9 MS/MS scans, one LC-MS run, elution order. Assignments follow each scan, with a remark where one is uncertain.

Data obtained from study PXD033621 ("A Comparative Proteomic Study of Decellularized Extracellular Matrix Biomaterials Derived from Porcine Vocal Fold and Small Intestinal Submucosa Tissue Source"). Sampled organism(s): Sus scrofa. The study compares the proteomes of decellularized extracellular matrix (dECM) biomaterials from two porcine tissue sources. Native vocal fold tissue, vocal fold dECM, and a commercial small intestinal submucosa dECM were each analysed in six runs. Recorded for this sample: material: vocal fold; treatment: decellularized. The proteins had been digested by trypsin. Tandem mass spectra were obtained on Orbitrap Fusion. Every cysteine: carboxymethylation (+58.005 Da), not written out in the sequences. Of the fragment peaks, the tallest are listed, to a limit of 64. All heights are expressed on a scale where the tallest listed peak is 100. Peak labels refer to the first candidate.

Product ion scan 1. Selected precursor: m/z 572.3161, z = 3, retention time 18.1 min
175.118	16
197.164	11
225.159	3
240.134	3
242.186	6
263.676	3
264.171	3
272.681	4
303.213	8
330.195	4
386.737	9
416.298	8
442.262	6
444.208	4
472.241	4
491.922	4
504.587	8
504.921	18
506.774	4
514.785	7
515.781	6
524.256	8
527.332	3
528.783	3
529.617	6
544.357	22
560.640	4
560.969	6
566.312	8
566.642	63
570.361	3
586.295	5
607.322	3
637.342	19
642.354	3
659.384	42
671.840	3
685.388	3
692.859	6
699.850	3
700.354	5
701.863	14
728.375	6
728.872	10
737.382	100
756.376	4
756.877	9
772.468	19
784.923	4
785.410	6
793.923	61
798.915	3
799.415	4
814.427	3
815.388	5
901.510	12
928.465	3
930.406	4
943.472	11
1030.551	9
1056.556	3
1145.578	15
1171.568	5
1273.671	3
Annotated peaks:
m/z 175.118: y1
m/z 303.213: y2
m/z 416.298: y3
m/z 544.357: y4
m/z 272.681: y4²⁺
m/z 1030.551: y7
m/z 515.781: y7²⁺
m/z 1171.568: b9
m/z 586.295: b9²⁺
m/z 527.332: y4-NH3
m/z 264.171: y4-NH3²⁺
m/z 566.312: p-H2O³⁺
m/z 566.642: p-NH3³⁺
Assignment: HHTVLPYHWQIKR [likely]
Observed mass: 1713.926 Da

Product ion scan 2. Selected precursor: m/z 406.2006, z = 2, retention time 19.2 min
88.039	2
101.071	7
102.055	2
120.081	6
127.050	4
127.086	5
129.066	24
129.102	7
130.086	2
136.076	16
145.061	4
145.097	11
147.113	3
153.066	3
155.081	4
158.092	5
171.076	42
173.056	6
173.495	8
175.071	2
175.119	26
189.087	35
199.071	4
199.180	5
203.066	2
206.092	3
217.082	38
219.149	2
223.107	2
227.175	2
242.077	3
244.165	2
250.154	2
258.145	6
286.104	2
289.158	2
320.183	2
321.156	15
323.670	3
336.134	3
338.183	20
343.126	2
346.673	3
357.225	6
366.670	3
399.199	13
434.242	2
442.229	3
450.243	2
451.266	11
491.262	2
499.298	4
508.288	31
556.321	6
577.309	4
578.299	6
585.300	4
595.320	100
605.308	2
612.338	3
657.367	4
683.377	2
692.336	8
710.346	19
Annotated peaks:
m/z 175.119: y1
m/z 338.183: y2
m/z 451.266: y3
m/z 508.288: y4
m/z 595.320: y5
m/z 710.346: y6
m/z 217.082: b2
m/z 158.092: y1-NH3
m/z 321.156: y2-NH3
m/z 434.242: y3-NH3
m/z 491.262: y4-NH3
m/z 577.309: y5-H2O
m/z 578.299: y5-NH3
m/z 289.158: y5-H2O²⁺
m/z 692.336: y6-H2O
m/z 346.673: y6-H2O²⁺
m/z 199.071: b2-H2O
m/z 286.104: b3-H2O
m/z 343.126: b4-H2O
m/z 189.087: a2
m/z 127.050: internal-SG-H2O
m/z 145.061: internal-SG
m/z 175.071: internal-DS-CO
m/z 203.066: internal-DS
m/z 258.145: internal-SGL
m/z 88.039: imm. D
m/z 136.076: imm. Y
Assignment: TDSGLYR [near certain]
Explained intensity: 64%
Observed mass: 810.387 Da

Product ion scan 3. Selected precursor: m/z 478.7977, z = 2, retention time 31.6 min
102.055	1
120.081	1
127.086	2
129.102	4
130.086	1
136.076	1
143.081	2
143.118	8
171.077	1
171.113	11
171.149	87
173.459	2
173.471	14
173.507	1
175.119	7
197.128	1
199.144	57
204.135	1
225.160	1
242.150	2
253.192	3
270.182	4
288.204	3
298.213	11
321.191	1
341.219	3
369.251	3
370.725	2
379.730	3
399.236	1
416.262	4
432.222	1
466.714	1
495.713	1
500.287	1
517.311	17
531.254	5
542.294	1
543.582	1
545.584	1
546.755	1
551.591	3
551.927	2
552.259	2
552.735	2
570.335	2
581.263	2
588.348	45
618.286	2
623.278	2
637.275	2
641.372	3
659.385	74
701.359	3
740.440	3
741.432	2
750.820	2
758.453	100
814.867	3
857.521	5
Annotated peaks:
m/z 175.119: y1
m/z 288.204: y2
m/z 416.262: y3
m/z 517.311: y4
m/z 588.348: y5
m/z 659.385: y6
m/z 758.453: y7
m/z 379.730: y7²⁺
m/z 857.521: y8
m/z 199.144: b2
m/z 298.213: b3
m/z 369.251: b4
m/z 399.236: y3-NH3
m/z 500.287: y4-NH3
m/z 570.335: y5-H2O
m/z 641.372: y6-H2O
m/z 321.191: y6-H2O²⁺
m/z 740.440: y7-H2O
m/z 741.432: y7-NH3
m/z 370.725: y7-H2O²⁺
m/z 171.149: a2
m/z 143.081: internal-AA
m/z 143.118: internal-VA-CO
m/z 171.113: internal-VA
m/z 242.150: internal-QL
m/z 270.182: internal-VVA
m/z 341.219: internal-VVAA
Assignment: VVVAATQLR [near certain]
Explained intensity: 86%
Observed mass: 955.581 Da

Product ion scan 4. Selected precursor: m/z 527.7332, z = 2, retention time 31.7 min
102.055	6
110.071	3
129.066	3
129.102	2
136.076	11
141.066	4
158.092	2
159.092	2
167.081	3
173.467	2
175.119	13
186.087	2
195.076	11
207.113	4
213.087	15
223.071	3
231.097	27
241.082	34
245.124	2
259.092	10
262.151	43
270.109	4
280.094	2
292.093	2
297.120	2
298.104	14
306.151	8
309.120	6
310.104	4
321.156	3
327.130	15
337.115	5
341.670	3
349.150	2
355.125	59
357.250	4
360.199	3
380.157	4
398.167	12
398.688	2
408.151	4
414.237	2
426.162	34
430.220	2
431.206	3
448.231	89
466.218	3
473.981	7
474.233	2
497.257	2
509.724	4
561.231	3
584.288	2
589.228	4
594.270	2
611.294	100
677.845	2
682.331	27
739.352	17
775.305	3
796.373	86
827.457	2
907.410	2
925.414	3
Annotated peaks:
m/z 175.119: y1
m/z 262.151: y2
m/z 448.231: y3
m/z 611.294: y4
m/z 306.151: y4²⁺
m/z 682.331: y5
m/z 341.670: y5²⁺
m/z 739.352: y6
m/z 796.373: y7
m/z 398.688: y7²⁺
m/z 925.414: y8
m/z 259.092: b2
m/z 158.092: y1-NH3
m/z 245.124: y2-NH3
m/z 430.220: y3-H2O
m/z 431.206: y3-NH3
m/z 594.270: y4-NH3
m/z 907.410: y8-H2O
m/z 241.082: b2-H2O
m/z 298.104: b3-H2O
m/z 355.125: b4-H2O
m/z 426.162: b5-H2O
m/z 589.228: b6-H2O
m/z 775.305: b7-H2O
m/z 102.055: a1
m/z 231.097: a2
m/z 129.066: internal-GA
m/z 186.087: internal-GGA
m/z 349.150: internal-GGAY
m/z 136.076: imm. Y
m/z 159.092: imm. W
Assignment: EEGGAYWSR [near certain]
Explained intensity: 81%
Observed mass: 1053.452 Da

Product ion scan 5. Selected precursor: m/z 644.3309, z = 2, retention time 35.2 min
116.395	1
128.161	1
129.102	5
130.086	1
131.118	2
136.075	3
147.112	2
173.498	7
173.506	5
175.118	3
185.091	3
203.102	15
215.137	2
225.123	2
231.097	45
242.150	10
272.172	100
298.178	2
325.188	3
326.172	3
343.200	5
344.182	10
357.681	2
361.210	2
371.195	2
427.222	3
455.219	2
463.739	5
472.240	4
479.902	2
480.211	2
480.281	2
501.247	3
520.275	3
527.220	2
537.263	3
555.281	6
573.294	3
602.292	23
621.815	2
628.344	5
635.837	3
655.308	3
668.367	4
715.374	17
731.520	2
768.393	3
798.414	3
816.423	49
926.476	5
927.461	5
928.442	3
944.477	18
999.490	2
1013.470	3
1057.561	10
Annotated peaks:
m/z 175.118: y1
m/z 272.172: y2
m/z 501.247: y4
m/z 602.292: y5
m/z 715.374: y6
m/z 816.423: y7
m/z 944.477: y8
m/z 1057.561: y9
m/z 231.097: b2
m/z 344.182: b3
m/z 472.240: b4
m/z 573.294: b5
m/z 798.414: y7-H2O
m/z 926.476: y8-H2O
m/z 927.461: y8-NH3
m/z 463.739: y8-H2O²⁺
m/z 520.275: y9-H2O²⁺
m/z 326.172: b3-H2O
m/z 455.219: b4-NH3
m/z 555.281: b5-H2O
m/z 668.367: b6-H2O
m/z 203.102: a2
m/z 215.137: internal-TI
m/z 242.150: internal-LQ
m/z 325.188: internal-LQT-H2O
m/z 343.200: internal-LQT
m/z 371.195: internal-ELQ
Assignment: TELQTITNDPR [near certain]
Explained intensity: 82%
Observed mass: 1286.647 Da

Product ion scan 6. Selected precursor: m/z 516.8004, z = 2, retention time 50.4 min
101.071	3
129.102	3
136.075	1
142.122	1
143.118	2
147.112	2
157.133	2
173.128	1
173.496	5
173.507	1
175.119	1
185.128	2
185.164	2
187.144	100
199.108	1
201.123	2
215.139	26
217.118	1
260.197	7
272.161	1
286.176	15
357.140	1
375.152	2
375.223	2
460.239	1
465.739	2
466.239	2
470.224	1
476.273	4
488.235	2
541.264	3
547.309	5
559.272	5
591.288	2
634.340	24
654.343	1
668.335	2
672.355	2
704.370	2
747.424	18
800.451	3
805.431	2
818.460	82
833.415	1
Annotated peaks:
m/z 147.112: y1
m/z 260.197: y2
m/z 375.223: y3
m/z 476.273: y4
m/z 547.309: y5
m/z 634.340: y6
m/z 747.424: y7
m/z 818.460: y8
m/z 215.139: b2
m/z 286.176: b3
m/z 129.102: y1-H2O
m/z 800.451: y8-H2O
m/z 187.144: a2
m/z 157.133: internal-IA-CO
m/z 173.128: internal-LS-CO
m/z 185.128: internal-IA
m/z 201.123: internal-LS
m/z 272.161: internal-ALS
m/z 375.152: internal-SATD
Assignment: TIALSATDLK [near certain]
Explained intensity: 86%
Observed mass: 1031.586 Da

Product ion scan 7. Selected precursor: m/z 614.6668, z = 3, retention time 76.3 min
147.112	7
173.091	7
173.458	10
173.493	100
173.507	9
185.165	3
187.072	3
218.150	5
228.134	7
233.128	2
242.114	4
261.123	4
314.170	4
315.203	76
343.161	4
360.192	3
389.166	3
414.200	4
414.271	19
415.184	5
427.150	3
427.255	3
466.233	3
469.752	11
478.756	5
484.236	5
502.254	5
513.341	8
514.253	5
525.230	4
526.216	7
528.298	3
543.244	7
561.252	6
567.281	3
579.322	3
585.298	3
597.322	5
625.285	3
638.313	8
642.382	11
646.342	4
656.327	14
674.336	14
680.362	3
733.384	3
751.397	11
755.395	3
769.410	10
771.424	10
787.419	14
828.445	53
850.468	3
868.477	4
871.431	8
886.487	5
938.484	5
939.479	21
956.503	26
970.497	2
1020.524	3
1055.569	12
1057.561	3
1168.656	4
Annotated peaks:
m/z 147.112: y1
m/z 218.150: y2
m/z 315.203: y3
m/z 414.271: y4
m/z 513.341: y5
m/z 642.382: y6
m/z 771.424: y7
m/z 828.445: y8
m/z 956.503: y9
m/z 478.756: y9²⁺
m/z 1055.569: y10
m/z 1168.656: y11
m/z 528.298: y15³⁺
m/z 173.091: b2
m/z 561.252: b6
m/z 674.336: b7
m/z 787.419: b8
m/z 886.487: b9
m/z 938.484: y9-H2O
m/z 939.479: y9-NH3
m/z 469.752: y9-H2O²⁺
m/z 242.114: b3-H2O
m/z 343.161: b4-H2O
m/z 414.200: b5-H2O
m/z 543.244: b6-H2O
m/z 656.327: b7-H2O
m/z 769.410: b8-H2O
m/z 868.477: b9-H2O
m/z 646.342: a7
m/z 187.072: internal-GE
m/z 228.134: internal-VQ
m/z 314.170: internal-AEL
m/z 389.166: internal-STAE
m/z 415.184: internal-GEEV
m/z 427.255: internal-AELL
Assignment: ATSTAELLVQGEEVVPAK [near certain]
Explained intensity: 64%
Observed mass: 1840.979 Da

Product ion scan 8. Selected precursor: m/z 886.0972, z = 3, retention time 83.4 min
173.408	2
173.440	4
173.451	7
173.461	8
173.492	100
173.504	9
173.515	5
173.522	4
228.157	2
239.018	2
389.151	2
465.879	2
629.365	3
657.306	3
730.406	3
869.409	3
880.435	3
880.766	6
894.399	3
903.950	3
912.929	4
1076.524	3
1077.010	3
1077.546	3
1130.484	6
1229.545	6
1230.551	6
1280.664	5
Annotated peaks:
m/z 629.365: y6
m/z 730.406: y7
m/z 869.409: y17²⁺
m/z 912.929: y18²⁺
m/z 1076.524: y21²⁺
m/z 389.151: b3-NH3
m/z 880.435: p-NH3³⁺
m/z 880.766: p-NH3³⁺ M+1
Assignment: QNYVDLVSSLSASSCSQVTPAADKK [toss-up]
Observed mass: 2655.270 Da

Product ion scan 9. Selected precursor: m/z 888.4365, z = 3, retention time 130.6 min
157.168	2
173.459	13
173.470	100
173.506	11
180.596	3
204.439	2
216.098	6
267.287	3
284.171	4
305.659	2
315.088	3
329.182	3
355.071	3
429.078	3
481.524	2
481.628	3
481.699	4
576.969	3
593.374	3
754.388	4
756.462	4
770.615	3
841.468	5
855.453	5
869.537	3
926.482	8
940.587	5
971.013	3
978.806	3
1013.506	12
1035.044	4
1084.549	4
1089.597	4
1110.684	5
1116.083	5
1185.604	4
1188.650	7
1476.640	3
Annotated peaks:
m/z 284.171: y2
m/z 593.374: y5
m/z 754.388: y6
m/z 855.453: y7
m/z 926.482: y8
m/z 1013.506: y9
m/z 1084.549: y10
m/z 1185.604: y11
m/z 841.468: b7
m/z 1089.597: b9
m/z 1188.650: b10
Assignment: KIEDELITFVCETASATCPLVHK [near certain]
Explained intensity: 23%
Observed mass: 2662.288 Da